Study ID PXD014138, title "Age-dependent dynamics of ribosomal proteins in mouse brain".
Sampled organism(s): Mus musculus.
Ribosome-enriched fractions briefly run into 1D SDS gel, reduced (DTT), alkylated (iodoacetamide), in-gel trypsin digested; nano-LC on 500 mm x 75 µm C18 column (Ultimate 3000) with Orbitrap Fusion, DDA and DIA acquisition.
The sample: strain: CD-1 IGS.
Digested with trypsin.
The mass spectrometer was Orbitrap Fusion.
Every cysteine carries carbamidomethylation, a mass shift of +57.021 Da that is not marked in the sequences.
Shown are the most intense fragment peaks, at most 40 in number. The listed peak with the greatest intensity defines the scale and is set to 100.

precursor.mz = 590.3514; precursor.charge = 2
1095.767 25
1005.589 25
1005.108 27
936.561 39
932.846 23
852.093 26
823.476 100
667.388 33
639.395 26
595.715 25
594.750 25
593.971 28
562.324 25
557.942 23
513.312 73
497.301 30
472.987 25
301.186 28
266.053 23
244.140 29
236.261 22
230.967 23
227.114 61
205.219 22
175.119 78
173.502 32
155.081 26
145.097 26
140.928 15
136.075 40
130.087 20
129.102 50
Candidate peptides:
  SRLPNVPLQR: 90%
Elemental formula: C51H90N18O14 | Precursor mass error: -0.1 ppm | Matched intensity: 43% | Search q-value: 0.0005 | Taxon: Mus musculus | Observed mass: 1178.688 Da | Order not fixed by the main ion series: S1-R2, P4-V6, P7-Q9
Peak annotations: 175.12 (y1+), 227.11 (b2-NH3+), 244.14 (b2+), 513.31 (y4+), 639.40 (a6+), 667.39 (b6+), 823.48 (y7+), 936.56 (y8+), 1005.59 (b9+)